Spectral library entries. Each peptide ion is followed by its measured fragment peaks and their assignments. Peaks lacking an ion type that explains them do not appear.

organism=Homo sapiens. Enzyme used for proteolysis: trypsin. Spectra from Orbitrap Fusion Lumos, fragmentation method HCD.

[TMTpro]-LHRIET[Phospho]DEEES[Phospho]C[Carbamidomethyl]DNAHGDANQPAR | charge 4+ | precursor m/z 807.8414
110.071 440 "imm H" | 158.092 46 "y1-NH3" | 175.119 198 "y1" | 305.215 88 "whole tag" | 326.183 143 "y3-NH3" | 343.209 175 "y3" | 347.720 83 "b3-NH3++" | 356.233 76 "b3++"
418.299 104 "b1" | 477.297 122 "b5++" | 483.231 372 "y9++" | 518.750 55 "y10++" | 518.815 194 "b6-H3PO4++" | 575.772 57 "y11++" | 576.329 258 "b7-H3PO4++" | 585.310 68 "y5"
640.850 98 "b8-H3PO4++" | 656.348 439 "y6" | 705.371 134 "b9-H3PO4++" | 771.374 189 "y7" | 828.396 1000 "y8" | 965.455 374 "y9" | 1036.492 90 "y10" | 1150.535 61 "y11"
Confidence: 0.99

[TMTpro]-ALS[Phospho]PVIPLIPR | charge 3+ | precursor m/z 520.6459
158.092 14 "y1-NH3" | 169.133 54 "int(PV-CO)" | 175.119 69 "y1" | 183.149 137 "int(IP-CO)" | 197.129 17 "int(PV)" | 211.144 196 "int(IP)" | 254.161 15 "y2-H2O" | 255.145 215 "y2-NH3"
272.172 210 "y2" | 298.200 172 "y5++" | 305.215 29 "whole tag" | 324.228 61 "int(IPL)" | 348.257 39 "a1" | 368.229 39 "y3-NH3" | 376.252 247 "b1" | 385.256 142 "y3"
489.336 64 "b2" | 498.340 207 "y4" | 558.357 307 "b3-H3PO4" | 578.365 19 "y5-NH3" | 595.392 1000 "y5" | 655.409 128 "b4-H3PO4" | 708.476 148 "y6" | 754.478 249 "b5-H3PO4"
807.544 16 "y7" | 824.459 21 "a5" | 852.454 36 "b5" | 867.561 31 "b6-H3PO4"
Confidence: 0.99